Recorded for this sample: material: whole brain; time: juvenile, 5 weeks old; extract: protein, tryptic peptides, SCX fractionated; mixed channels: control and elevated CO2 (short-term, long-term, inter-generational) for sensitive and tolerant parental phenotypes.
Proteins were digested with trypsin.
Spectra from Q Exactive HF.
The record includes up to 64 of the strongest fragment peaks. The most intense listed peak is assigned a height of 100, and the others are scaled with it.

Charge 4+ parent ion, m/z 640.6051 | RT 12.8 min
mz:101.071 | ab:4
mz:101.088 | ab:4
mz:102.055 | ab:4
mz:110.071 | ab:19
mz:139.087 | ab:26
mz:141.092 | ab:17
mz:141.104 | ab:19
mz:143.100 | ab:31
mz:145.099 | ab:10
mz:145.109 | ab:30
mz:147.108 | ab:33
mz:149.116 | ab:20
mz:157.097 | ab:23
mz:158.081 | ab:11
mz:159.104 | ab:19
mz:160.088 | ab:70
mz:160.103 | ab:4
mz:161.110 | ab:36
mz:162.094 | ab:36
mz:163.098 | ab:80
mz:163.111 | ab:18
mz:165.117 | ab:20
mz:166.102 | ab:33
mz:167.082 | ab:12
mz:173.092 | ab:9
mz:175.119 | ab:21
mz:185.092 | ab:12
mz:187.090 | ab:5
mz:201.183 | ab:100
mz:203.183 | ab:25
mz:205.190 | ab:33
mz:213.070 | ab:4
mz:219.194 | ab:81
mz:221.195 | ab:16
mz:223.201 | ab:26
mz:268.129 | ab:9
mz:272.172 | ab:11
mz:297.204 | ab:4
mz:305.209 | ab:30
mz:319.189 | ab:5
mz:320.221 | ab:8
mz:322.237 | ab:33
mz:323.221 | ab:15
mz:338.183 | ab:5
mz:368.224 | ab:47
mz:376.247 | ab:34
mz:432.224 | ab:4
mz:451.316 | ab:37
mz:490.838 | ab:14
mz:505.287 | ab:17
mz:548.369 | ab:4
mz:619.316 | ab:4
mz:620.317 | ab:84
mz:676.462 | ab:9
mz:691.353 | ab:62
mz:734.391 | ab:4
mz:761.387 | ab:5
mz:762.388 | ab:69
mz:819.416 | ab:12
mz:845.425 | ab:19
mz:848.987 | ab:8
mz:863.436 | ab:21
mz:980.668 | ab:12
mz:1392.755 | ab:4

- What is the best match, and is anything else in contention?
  {"(+304.21)-AEDAATPSTSNETPK(+304.21)K(+304.21)": "99%"}

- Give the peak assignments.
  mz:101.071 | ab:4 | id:none
mz:101.088 | ab:4 | id:none
mz:102.055 | ab:4 | id:E immonium
mz:110.071 | ab:19 | id:none
mz:139.087 | ab:26 | id:none
mz:141.092 | ab:17 | id:none
mz:141.104 | ab:19 | id:none
mz:143.100 | ab:31 | id:none
mz:145.099 | ab:10 | id:none
mz:145.109 | ab:30 | id:none
mz:147.108 | ab:33 | id:none
mz:149.116 | ab:20 | id:none
mz:157.097 | ab:23 | id:none
mz:158.081 | ab:11 | id:none
mz:159.104 | ab:19 | id:none
mz:160.088 | ab:70 | id:none
mz:160.103 | ab:4 | id:none
mz:161.110 | ab:36 | id:none
mz:162.094 | ab:36 | id:none
mz:163.098 | ab:80 | id:none
mz:163.111 | ab:18 | id:none
mz:165.117 | ab:20 | id:none
mz:166.102 | ab:33 | id:none
mz:167.082 | ab:12 | id:none
mz:173.092 | ab:9 | id:none
mz:175.119 | ab:21 | id:none
mz:185.092 | ab:12 | id:none
mz:187.090 | ab:5 | id:none
mz:201.183 | ab:100 | id:none
mz:203.183 | ab:25 | id:none
mz:205.190 | ab:33 | id:none
mz:213.070 | ab:4 | id:none
mz:219.194 | ab:81 | id:none
mz:221.195 | ab:16 | id:none
mz:223.201 | ab:26 | id:none
mz:268.129 | ab:9 | id:none
mz:272.172 | ab:11 | id:none
mz:297.204 | ab:4 | id:none
mz:305.209 | ab:30 | id:intact tag
mz:319.189 | ab:5 | id:none
mz:320.221 | ab:8 | id:none
mz:322.237 | ab:33 | id:none
mz:323.221 | ab:15 | id:none
mz:338.183 | ab:5 | id:none
mz:368.224 | ab:47 | id:none
mz:376.247 | ab:34 | id:b1
mz:432.224 | ab:4 | id:none
mz:451.316 | ab:37 | id:y1
mz:490.838 | ab:14 | id:y3(2+)
mz:505.287 | ab:17 | id:b2
mz:548.369 | ab:4 | id:none
mz:619.316 | ab:4 | id:none
mz:620.317 | ab:84 | id:b3
mz:676.462 | ab:9 | id:none
mz:691.353 | ab:62 | id:b4
mz:734.391 | ab:4 | id:a5
mz:761.387 | ab:5 | id:none
mz:762.388 | ab:69 | id:b5
mz:819.416 | ab:12 | id:none
mz:845.425 | ab:19 | id:b6-H2O
mz:848.987 | ab:8 | id:y10(2+)
mz:863.436 | ab:21 | id:b6
mz:980.668 | ab:12 | id:y3
mz:1392.755 | ab:4 | id:none